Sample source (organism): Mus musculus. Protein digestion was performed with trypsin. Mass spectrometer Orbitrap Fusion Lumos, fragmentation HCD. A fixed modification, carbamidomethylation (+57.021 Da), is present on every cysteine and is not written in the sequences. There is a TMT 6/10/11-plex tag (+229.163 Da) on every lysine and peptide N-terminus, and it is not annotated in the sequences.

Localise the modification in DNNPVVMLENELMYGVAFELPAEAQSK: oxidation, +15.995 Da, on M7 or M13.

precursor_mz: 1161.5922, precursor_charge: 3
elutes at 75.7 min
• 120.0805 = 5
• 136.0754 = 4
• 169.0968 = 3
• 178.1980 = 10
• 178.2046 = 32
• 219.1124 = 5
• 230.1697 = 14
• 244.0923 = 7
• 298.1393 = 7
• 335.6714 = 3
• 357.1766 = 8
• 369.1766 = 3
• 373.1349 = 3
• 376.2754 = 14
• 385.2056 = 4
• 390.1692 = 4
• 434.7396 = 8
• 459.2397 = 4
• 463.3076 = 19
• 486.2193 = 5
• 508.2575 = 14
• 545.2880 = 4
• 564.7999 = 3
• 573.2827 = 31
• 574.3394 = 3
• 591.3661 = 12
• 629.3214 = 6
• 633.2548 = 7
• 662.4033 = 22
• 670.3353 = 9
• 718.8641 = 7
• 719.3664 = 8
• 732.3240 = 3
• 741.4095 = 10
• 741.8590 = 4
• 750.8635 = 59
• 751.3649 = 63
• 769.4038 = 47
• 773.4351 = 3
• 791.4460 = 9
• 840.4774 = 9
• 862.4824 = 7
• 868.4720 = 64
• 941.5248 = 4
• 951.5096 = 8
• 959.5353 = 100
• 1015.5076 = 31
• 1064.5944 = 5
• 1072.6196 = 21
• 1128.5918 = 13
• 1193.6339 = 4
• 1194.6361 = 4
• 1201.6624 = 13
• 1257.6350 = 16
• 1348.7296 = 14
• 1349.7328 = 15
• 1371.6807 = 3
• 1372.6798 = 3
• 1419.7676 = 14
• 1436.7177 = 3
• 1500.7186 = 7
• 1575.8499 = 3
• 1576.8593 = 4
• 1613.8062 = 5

Modified at M7: DNNPVVM[Oxidation]LENELMYGVAFELPAEAQSK. Checked against b7 at 1015.5076, b8 at 1128.5918 and b9 at 1257.6350: M7 fits, no fit for M13.

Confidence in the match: confident
What each peak is:
120.0805,imm F
136.0754,imm Y
169.0968,internal-PA
219.1124,internal-AF
230.1697,tag ion
244.0923,internal-EN
298.1393,internal-PAE
357.1766,internal-LEN
369.1766,internal-PAEA
373.1349,internal-ENE
376.2754,y1
390.1692,internal-M[Oxidation]LE
459.2397,b2
463.3076,y2
486.2193,internal-LENE
545.2880,a3
573.2827,b3
574.3394,y3-NH3
591.3661,y3
662.4033,y4
670.3353,b4
741.4095,a5
769.4038,b5
773.4351,y5-H2O
791.4460,y5
840.4774,a6
862.4824,y6
868.4720,b6
941.5248,y7-H2O
951.5096,b7-CH4SO
959.5353,y7
1015.5076,b7
1064.5944,b8-CH4SO
1072.6196,y8
1128.5918,b8
1193.6339,b9-CH4SO
1194.6361,b9-CH4SO 13C
1201.6624,y9
1257.6350,b9
1348.7296,y10
1349.7328,y10 13C
1371.6807,b10
1372.6798,b10 13C
1419.7676,y11
1436.7177,b11-CH4SO
1500.7186,b11
1575.8499,y13
1576.8593,y13 13C
1613.8062,b12